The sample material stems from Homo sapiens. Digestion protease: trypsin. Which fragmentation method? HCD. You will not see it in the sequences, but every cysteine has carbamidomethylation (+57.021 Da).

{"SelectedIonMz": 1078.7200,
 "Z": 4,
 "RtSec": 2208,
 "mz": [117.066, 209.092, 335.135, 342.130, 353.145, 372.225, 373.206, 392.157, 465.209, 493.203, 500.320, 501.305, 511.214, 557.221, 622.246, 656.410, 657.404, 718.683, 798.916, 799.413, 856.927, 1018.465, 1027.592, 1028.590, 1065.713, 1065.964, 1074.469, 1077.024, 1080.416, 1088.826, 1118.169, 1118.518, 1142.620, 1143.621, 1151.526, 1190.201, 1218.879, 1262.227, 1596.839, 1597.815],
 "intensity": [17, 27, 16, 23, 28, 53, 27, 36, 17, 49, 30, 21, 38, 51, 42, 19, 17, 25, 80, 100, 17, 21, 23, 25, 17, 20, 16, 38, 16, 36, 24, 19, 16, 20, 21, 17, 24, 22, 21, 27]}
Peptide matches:
  EPGSGTESDTSPDFHN[Deamidated]QENEPSQEDPEDLDGSVQGVKPQK, toss-up, 40%
  EPGSGTESDTSPDFHNQEN[Deamidated]EPSQEDPEDLDGSVQGVKPQK, long shot, 25%
  EPGSGTESDTSPDFHNQ[Deamidated]ENEPSQEDPEDLDGSVQGVKPQK, long shot, 20%
The fragments leave the site open.
Matched peaks (top candidate): 372.225 (y3), 500.320 (y4), 656.410 (y6), 1027.592 (y10), 1142.620 (y11), 1596.839 (y15), 798.916 (y15++), 1077.024 (y20++), 1088.826 (y29+++), 1151.526 (y31+++), 1218.879 (y33+++), 1080.416 (b20++), 209.092 (b2-H2O), 353.145 (b4-H2O), 511.214 (b6-H2O), 1074.469 (prec-NH3++++), 342.130 (internal EDP), 557.221 (internal PSQED), 799.413 (y15++ isotope), 1028.590 (y10 isotope), 1143.621 (y11 isotope)